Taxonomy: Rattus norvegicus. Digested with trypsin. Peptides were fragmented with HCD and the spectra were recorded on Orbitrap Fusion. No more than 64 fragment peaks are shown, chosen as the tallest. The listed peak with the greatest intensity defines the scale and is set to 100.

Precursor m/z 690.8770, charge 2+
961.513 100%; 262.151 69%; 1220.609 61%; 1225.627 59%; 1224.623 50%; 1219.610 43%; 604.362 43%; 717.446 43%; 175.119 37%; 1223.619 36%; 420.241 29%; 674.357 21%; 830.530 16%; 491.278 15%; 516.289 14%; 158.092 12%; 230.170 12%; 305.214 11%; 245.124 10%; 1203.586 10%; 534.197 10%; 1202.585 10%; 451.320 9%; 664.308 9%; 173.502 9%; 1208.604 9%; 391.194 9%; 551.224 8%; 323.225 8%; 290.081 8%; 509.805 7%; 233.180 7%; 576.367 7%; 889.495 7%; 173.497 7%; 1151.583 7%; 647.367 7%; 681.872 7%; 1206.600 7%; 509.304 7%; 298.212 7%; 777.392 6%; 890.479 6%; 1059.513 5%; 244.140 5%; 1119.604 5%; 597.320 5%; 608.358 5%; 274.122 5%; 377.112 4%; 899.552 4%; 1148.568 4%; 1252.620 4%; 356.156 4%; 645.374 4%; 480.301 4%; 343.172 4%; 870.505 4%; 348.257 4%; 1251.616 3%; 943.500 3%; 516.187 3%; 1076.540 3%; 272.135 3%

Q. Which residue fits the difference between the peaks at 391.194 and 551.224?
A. Here the gap is 160.030, a match for cysteine (C) with carbamidomethylation with its residue mass of 160.031.

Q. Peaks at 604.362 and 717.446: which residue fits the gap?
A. Gap of 113.084 observed, consistent with residue mass 113.084 for leucine or isoleucine (L/I).

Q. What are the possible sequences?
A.
1. (+304.21)-DALLLC(+57.02)ESR, 99%

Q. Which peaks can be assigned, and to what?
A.
| m/z | ion |
|---|---|
| 175.119 | y1 |
| 262.151 | y2 |
| 391.194 | y3 |
| 551.224 | y4 |
| 664.308 | y5 |
| 777.392 | y6 |
| 890.479 | y7 |
| 961.513 | y8 |
| 420.241 | b1 |
| 491.278 | b2 |
| 604.362 | b3 |
| 717.446 | b4 |
| 830.530 | b5 |
| 1119.604 | b7 |
| 158.092 | y1-17 |
| 244.140 | y2-18 |
| 245.124 | y2-17 |
| 534.197 | y4-17 |
| 943.500 | y8-18 |
| 576.367 | a3 |
| 681.872 | prec-18^2+ |
| 274.122 | int. LC(+57.02) |
| 290.081 | int. C(+57.02)E |
| 298.212 | int. ALL |
| 377.112 | int. C(+57.02)ES |
| 305.214 | intact tag |

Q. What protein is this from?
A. C-type mannose receptor 2 (Mrc2, Q4TU93), residues 1147 to 1155.